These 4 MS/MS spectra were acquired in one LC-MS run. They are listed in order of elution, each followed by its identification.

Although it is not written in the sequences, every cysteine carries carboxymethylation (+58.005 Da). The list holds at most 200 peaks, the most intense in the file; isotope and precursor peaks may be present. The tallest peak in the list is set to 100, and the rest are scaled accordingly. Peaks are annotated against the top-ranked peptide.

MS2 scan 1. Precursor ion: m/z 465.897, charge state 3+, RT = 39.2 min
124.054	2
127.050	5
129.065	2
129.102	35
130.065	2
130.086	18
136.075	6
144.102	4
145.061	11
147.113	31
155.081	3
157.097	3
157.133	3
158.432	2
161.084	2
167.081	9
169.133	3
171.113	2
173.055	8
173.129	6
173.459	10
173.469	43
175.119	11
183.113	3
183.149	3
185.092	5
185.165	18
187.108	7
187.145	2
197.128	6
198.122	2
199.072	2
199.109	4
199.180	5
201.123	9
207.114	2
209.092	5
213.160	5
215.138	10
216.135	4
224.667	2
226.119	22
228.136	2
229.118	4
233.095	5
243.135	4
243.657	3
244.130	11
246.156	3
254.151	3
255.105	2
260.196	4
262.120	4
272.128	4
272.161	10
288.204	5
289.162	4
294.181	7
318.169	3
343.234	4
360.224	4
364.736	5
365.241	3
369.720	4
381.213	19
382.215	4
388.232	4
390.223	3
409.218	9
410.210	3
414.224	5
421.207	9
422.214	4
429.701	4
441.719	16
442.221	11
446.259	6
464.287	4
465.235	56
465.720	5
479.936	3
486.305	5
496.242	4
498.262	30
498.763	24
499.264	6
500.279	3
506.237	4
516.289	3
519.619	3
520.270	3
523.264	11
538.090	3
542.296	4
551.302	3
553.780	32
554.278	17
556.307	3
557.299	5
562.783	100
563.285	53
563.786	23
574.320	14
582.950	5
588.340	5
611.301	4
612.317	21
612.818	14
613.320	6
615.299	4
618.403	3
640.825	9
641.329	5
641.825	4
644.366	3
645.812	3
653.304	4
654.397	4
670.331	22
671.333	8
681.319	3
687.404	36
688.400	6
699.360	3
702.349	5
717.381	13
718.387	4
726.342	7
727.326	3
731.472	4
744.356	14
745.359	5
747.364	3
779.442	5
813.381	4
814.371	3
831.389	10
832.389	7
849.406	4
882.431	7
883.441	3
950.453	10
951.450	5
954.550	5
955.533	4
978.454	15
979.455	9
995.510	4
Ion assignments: [(147.113, "y1 +K"), (294.181, "y2 +F"), (381.213, "y3 +S"), (496.242, "y4 +D"), (882.431, "y7 +TRE"), (441.719, "y7++"), (995.510, "y8 +L"), (498.262, "y8++"), (562.783, "y9++ +E"), (612.317, "y10++ +V"), (640.825, "y11++ +G"), (173.055, "b2 +DG"), (272.128, "b3 +V"), (615.299, "b6 +ELT"), (129.102, "y1-H2O"), (130.086, "y1-NH3"), (553.780, "y9-H2O++"), (145.061, "a2"), (244.130, "a3"), (500.279, "internal-ELTR"), (382.215, "y3 M+1"), (442.221, "y7++ M+1"), (498.763, "y8++ M+1"), (499.264, "y8++ M+2"), (554.278, "y9-H2O++ M+1"), (563.285, "y9++ M+1"), (563.786, "y9++ M+2"), (612.818, "y10++ M+1"), (613.320, "y10++ M+2"), (641.329, "y11++ M+1"), (641.825, "y11++ M+2"), (883.441, "y7 M+1")]
Likeliest peptide: DGVELTREDSFK (0.99)
Mods: none; Bond coverage: 10 of 11; Neutral mass: 1394.669 Da

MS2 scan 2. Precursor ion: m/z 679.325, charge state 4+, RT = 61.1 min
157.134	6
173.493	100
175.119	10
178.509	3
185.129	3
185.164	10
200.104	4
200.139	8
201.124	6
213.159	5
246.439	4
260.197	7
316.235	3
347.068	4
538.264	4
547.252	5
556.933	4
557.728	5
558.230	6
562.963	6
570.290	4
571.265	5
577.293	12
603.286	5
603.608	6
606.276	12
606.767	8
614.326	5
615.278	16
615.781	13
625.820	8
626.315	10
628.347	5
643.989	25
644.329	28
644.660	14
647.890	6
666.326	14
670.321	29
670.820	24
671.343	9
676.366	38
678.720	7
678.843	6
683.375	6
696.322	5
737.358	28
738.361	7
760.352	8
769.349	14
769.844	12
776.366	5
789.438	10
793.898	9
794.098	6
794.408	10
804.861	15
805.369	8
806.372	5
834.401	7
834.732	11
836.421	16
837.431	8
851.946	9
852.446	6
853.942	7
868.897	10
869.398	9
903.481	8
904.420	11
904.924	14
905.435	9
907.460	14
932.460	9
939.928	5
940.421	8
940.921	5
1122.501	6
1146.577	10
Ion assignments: [(175.119, "y1 +R"), (538.264, "y4 +SFE"), (666.326, "y5 +Q"), (737.358, "y6 +A"), (836.421, "y7 +V"), (907.460, "y8 +A"), (201.124, "b2 +TV"), (606.276, "b10++"), (769.349, "b13++ +PTQ"), (804.861, "b14++ +A"), (868.897, "b15++ +Q"), (904.420, "b16++ +A"), (603.286, "b16+++"), (939.928, "b17++ +A"), (696.322, "b12-H2O++"), (760.352, "b13-H2O++"), (905.435, "prec+++"), (738.361, "y6 M+1"), (769.844, "b13++ M+1"), (805.369, "b14++ M+1"), (837.431, "y7 M+1"), (869.398, "b15++ M+1"), (904.924, "b16++ M+1"), (940.421, "b17++ M+1"), (940.921, "b17++ M+2")]
Likeliest peptide: TVHQNSVFHCPTQAQAAVAQSFER (0.90)
Mods: only the fixed ones; Bond coverage: 11 of 23; Neutral mass: 2713.271 Da

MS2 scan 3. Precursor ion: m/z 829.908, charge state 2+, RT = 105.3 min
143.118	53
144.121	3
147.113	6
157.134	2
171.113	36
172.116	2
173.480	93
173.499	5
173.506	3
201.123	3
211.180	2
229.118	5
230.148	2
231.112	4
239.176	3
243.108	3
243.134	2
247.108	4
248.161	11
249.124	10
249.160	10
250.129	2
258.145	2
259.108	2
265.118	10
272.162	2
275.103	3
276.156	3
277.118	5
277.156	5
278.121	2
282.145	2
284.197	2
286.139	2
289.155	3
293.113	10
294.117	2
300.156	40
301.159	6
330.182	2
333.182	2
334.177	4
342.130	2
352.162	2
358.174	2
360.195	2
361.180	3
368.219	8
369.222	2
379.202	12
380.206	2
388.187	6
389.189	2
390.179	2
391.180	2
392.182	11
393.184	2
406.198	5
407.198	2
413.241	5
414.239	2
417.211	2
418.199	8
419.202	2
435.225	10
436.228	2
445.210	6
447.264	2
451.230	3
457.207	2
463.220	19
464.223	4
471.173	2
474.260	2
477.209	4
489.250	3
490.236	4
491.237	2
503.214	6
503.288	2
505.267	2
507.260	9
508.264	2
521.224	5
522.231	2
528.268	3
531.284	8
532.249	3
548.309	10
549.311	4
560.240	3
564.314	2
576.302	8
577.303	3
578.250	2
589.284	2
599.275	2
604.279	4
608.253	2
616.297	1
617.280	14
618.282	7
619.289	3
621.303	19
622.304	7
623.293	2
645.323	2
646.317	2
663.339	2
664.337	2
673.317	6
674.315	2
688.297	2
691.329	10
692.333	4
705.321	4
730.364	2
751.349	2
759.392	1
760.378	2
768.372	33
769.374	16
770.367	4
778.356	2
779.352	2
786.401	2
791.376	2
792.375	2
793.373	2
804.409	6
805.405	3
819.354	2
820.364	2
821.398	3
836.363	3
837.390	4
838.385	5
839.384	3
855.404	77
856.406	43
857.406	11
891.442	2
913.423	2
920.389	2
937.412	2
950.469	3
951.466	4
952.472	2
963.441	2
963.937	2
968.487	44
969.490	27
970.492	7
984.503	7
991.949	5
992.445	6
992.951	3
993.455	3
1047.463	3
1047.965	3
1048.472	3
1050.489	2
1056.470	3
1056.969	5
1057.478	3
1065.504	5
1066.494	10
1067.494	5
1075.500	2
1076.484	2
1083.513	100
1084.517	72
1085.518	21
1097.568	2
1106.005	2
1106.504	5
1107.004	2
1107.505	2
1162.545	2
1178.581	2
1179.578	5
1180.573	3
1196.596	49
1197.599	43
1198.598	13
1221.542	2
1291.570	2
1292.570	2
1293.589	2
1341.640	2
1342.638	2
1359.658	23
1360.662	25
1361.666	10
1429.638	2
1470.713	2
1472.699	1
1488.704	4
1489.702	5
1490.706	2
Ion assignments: [(147.113, "y1 +K"), (248.161, "y2 +T"), (379.202, "y3 +M"), (507.260, "y4 +Q"), (621.303, "y5 +N"), (768.372, "y6 +F"), (855.404, "y7 +S"), (968.487, "y8 +L"), (1083.513, "y9 +D"), (1196.596, "y10 +L"), (1359.658, "y11 +Y"), (1488.704, "y12 +E"), (171.113, "b2 +GL"), (300.156, "b3 +E"), (463.220, "b4 +Y"), (576.302, "b5 +L"), (691.329, "b6 +D"), (804.409, "b7 +L"), (891.442, "b8 +S"), (230.148, "y2-H2O"), (489.250, "y4-H2O"), (490.236, "y4-NH3"), (604.279, "y5-NH3"), (751.349, "y6-NH3"), (837.390, "y7-H2O"), (950.469, "y8-H2O"), (951.466, "y8-NH3"), (1065.504, "y9-H2O"), (1066.494, "y9-NH3"), (1178.581, "y10-H2O"), (1179.578, "y10-NH3"), (1341.640, "y11-H2O"), (1342.638, "y11-NH3"), (282.145, "b3-H2O"), (445.210, "b4-H2O"), (673.317, "b6-H2O"), (786.401, "b7-H2O"), (143.118, "a2"), (272.162, "a3"), (435.225, "a4"), (548.309, "a5"), (663.339, "a6"), (821.398, "prec-NH3++"), (201.123, "internal-LS"), (229.118, "internal-LD"), (243.108, "internal-NQ"), (243.134, "internal-LE"), (249.160, "internal-YL-CO"), (265.118, "internal-EY-CO"), (275.103, "internal-EY-H2O"), (277.156, "internal-YL"), (293.113, "internal-EY"), (388.187, "internal-LEY-H2O"), (390.179, "internal-FNQ"), (392.182, "internal-YLD"), (406.198, "internal-LEY"), (477.209, "internal-SFNQ"), (505.267, "internal-YLDL"), (521.224, "internal-EYLD"), (144.121, "a2 M+1"), (172.116, "b2 M+1"), (294.117, "internal-EY M+1"), (301.159, "b3 M+1"), (380.206, "y3 M+1"), (389.189, "internal-LEY-H2O M+1"), (393.184, "internal-YLD M+1"), (407.198, "internal-LEY M+1"), (436.228, "a4 M+1"), (464.223, "b4 M+1"), (491.237, "y4-NH3 M+1"), (508.264, "y4 M+1"), (522.231, "internal-EYLD M+1"), (549.311, "a5 M+1"), (577.303, "b5 M+1"), (622.304, "y5 M+1"), (664.337, "a6 M+1"), (674.315, "b6-H2O M+1"), (692.333, "b6 M+1"), (769.374, "y6 M+1"), (805.405, "b7 M+1"), (856.406, "y7 M+1"), (857.406, "y7 M+2"), (952.472, "y8-NH3 M+1"), (969.490, "y8 M+1"), (970.492, "y8 M+2"), (1067.494, "y9-NH3 M+1"), (1084.517, "y9 M+1"), (1085.518, "y9 M+2"), (1180.573, "y10-NH3 M+1"), (1197.599, "y10 M+1"), (1198.598, "y10 M+2"), (1360.662, "y11 M+1"), (1361.666, "y11 M+2"), (1489.702, "y12 M+1"), (1490.706, "y12 M+2")]
Likeliest peptide: GLEYLDLSFNQMTK (0.99)
Mods: none; Bond coverage: 12 of 13; Neutral mass: 1657.801 Da
Further peaks fit a co-eluting peptide: EFVEGTFTFHADLCTLPEDEK/3 at m/z 829.37, with y2 276.156, b2 277.118, y3 391.180, y5 617.280, y6 730.364, y11 1291.570

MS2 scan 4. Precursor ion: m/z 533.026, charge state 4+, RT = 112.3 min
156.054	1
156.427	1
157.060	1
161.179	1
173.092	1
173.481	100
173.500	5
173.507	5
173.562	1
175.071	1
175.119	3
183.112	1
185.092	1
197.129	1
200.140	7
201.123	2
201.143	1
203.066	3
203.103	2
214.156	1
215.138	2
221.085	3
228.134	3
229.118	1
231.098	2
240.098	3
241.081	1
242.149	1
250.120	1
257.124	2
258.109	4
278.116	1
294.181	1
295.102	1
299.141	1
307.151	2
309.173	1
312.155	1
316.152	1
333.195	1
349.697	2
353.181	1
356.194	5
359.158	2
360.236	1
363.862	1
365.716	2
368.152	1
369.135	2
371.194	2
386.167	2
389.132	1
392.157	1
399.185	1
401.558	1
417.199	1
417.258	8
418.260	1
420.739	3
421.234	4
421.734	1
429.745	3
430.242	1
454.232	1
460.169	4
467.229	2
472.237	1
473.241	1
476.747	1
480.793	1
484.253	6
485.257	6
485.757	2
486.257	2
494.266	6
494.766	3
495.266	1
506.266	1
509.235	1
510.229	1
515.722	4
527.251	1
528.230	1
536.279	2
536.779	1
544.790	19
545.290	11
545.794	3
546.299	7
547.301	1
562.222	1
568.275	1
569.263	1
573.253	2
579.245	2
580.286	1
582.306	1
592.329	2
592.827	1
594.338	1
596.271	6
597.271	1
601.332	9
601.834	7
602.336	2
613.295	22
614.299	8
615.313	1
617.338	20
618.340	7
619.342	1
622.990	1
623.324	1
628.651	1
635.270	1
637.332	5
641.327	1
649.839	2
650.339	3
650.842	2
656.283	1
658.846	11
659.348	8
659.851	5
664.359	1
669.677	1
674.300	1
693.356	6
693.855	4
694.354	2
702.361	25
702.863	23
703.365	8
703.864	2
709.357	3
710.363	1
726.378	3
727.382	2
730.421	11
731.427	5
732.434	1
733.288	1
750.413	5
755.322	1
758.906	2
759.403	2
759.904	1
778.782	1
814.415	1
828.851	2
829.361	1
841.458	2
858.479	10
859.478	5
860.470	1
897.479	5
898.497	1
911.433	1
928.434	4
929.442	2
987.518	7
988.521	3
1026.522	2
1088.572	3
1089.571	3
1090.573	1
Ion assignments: [(175.119, "y1 +R"), (360.236, "y3 +GK"), (417.258, "y4 +G"), (617.338, "y6 +AE"), (309.173, "y6++"), (730.421, "y7 +I"), (365.716, "y7++"), (858.479, "y8 +Q"), (429.745, "y8++"), (987.518, "y9 +E"), (494.266, "y9++"), (1088.572, "y10 +T"), (544.790, "y10++"), (601.332, "y11++ +L"), (658.846, "y12++ +D"), (702.361, "y13++ +S"), (758.906, "y14++ +I"), (506.266, "y14+++"), (228.134, "b2 +NL"), (356.194, "b3 +Q"), (484.253, "b4 +Q"), (613.295, "b5 +E"), (726.378, "b6 +I"), (928.434, "b8 +SD"), (841.458, "y8-NH3"), (420.739, "y8-H2O++"), (421.234, "y8-NH3++"), (536.279, "y10-NH3++"), (592.329, "y11-H2O++"), (649.839, "y12-H2O++"), (650.339, "y12-NH3++"), (693.356, "y13-H2O++"), (814.415, "y15-H2O++"), (467.229, "b4-NH3"), (596.271, "b5-NH3"), (709.357, "b6-NH3"), (200.140, "a2"), (710.363, "prec+++"), (175.071, "internal-SD-CO"), (183.112, "internal-IS-H2O"), (197.129, "internal-LT-H2O"), (201.123, "internal-IS"), (203.066, "internal-SD"), (203.103, "internal-TE-CO"), (214.156, "internal-LQ-CO"), (215.138, "internal-LT"), (229.118, "internal-DL"), (231.098, "internal-TE"), (240.098, "internal-QE-H2O"), (242.149, "internal-LQ"), (257.124, "internal-QQ"), (258.109, "internal-QE"), (316.152, "internal-ISD"), (353.181, "internal-QEI-H2O"), (359.158, "internal-TEQ"), (371.194, "internal-QEI"), (386.167, "internal-QQE"), (417.199, "internal-SDLT"), (201.143, "a2 M+1"), (418.260, "y4 M+1"), (421.734, "y8-NH3++ M+1"), (494.766, "y9++ M+1"), (495.266, "y9++ M+2"), (536.779, "y10-NH3++ M+1"), (545.290, "y10++ M+1"), (545.794, "y10++ M+2"), (592.827, "y11-H2O++ M+1"), (597.271, "b5-NH3 M+1"), (601.834, "y11++ M+1"), (602.336, "y11++ M+2"), (614.299, "b5 M+1"), (618.340, "y6 M+1"), (619.342, "y6 M+2"), (650.842, "y12-NH3++ M+1"), (659.348, "y12++ M+1"), (659.851, "y12++ M+2"), (693.855, "y13-H2O++ M+1"), (694.354, "y13-H2O++ M+2"), (702.863, "y13++ M+1"), (703.365, "y13++ M+2"), (703.864, "y13++ M+3"), (727.382, "b6 M+1"), (731.427, "y7 M+1"), (732.434, "y7 M+2"), (759.403, "y14++ M+1"), (759.904, "y14++ M+2"), (859.478, "y8 M+1"), (929.442, "b8 M+1"), (988.521, "y9 M+1"), (1089.571, "y10 M+1"), (1090.573, "y10 M+2")]
Likeliest peptide: NLQQEISDLTEQIAEGGKR (0.99)
Mods: none; Bond coverage: 15 of 18; Neutral mass: 2128.075 Da

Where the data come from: The analysed material came from Sus scrofa. Experimental condition: material: vocal fold; treatment: native (not decellularized). The digest was prepared with trypsin. The instrument in this experiment was Orbitrap Fusion.